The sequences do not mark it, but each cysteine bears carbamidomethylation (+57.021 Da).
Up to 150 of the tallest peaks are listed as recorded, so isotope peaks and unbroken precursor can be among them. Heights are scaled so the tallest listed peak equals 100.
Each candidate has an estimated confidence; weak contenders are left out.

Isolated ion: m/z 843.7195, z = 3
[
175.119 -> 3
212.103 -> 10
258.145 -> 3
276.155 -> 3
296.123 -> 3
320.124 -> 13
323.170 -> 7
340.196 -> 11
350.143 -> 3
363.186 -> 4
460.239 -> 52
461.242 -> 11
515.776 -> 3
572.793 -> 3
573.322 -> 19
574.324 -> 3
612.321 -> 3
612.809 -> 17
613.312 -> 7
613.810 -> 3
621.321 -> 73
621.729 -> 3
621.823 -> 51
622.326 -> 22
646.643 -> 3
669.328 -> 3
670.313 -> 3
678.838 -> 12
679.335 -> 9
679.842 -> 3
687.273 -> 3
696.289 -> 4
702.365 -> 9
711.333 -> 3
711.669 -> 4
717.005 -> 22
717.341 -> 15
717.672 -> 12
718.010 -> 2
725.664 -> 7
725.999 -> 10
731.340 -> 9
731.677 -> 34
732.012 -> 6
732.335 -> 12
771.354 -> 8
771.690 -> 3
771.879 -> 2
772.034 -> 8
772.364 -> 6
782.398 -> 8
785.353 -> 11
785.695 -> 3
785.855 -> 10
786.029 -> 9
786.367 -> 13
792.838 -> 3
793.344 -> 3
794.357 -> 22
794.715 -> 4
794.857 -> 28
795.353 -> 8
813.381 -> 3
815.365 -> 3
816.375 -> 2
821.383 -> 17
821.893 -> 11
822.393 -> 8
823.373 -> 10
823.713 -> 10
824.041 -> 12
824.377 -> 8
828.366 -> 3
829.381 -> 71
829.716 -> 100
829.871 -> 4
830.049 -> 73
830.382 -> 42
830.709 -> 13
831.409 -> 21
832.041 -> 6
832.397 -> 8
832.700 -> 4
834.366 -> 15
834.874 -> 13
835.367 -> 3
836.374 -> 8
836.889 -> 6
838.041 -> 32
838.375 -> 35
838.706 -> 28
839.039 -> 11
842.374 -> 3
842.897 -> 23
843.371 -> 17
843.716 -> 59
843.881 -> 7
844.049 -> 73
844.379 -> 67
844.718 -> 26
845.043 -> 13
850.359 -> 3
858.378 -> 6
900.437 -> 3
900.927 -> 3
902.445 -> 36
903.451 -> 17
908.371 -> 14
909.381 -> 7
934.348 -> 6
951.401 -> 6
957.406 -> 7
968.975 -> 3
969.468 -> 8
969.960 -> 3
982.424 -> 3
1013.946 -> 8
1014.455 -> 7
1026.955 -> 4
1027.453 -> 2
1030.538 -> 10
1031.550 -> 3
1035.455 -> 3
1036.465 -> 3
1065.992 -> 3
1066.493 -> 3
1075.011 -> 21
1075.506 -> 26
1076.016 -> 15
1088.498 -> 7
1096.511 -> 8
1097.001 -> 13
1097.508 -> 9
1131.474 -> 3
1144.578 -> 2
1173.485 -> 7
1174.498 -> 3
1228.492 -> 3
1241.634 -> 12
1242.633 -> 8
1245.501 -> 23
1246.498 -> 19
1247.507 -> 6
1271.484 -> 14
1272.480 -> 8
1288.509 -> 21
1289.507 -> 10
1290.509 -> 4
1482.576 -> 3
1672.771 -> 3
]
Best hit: [Carbamyl]-SSYPDHKEGEDPNKAEELPSEK - confident, 98%
Modifications: carbamylation on the N-terminus | Formula: C106H161N29O43 | Theoretical neutral mass: 2528.1303 Da | Error: +2.5 ppm | Share of listed intensity explained: 53% | Bonds covered: 16 of 21 | Taxon: Homo sapiens
Fragment annotation: y2 (276.155) | y3 (363.186) | y4 (460.239) | y5 (573.322) | y6 (702.365) | y7 (831.409) | y8 (902.445) | y9 (1030.538) | y9^2 (515.776) | y10 (1144.578) | y10^2 (572.793) | y11 (1241.634) | y11^2 (621.321) | y12^2 (678.838) | y14^2 (771.879) | y15^2 (836.374) | y16^2 (900.437) | y17^2 (968.975) | y19^2 (1075.011) | y19^3 (717.005) | b7 (858.378) | b10 (1173.485) | b11 (1288.509) | b18^2 (1035.455) | y2-18 (258.145) | y11-18^2 (612.321) | y11-17^2 (612.809) | y12-17^2 (670.313) | y19-18^2 (1065.992) | b11-17 (1271.484) | b13-17 (1482.576) | b18-17^2 (1026.955) | a7 (830.382) | p-17^3 (838.041) | p^3 (843.716) | internal PN (212.103) | internal PNK (340.196) | internal PDH (350.143) | y4 M+1 (461.242) | y5 M+1 (574.324) | y11-17^2 M+1 (613.312) | y11-17^2 M+2 (613.810) | y11^2 M+1 (621.823) | y11^2 M+2 (622.326) | y12^2 M+1 (679.335) | y12^2 M+2 (679.842) | y19^3 M+1 (717.341) | y19^3 M+2 (717.672) | y19^3 M+3 (718.010) | p-17^3 M+1 (838.375) | p-17^3 M+2 (838.706) | p-17^3 M+3 (839.039) | p^3 M+1 (844.049) | p^3 M+2 (844.379) | p^3 M+3 (844.718) | y8 M+1 (903.451) | b18-17^2 M+1 (1027.453) | y9 M+1 (1031.550) | y19-18^2 M+1 (1066.493) | y19^2 M+1 (1075.506) | y19^2 M+2 (1076.016) | b10 M+1 (1174.498) | y11 M+1 (1242.633) | b11-17 M+1 (1272.480) | b11 M+1 (1289.507) | b11 M+2 (1290.509)

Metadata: Sample organism: Homo sapiens. Recorded for this sample: strain: LoVo. Digestion: trypsin. Note that fragmentation was by HCD.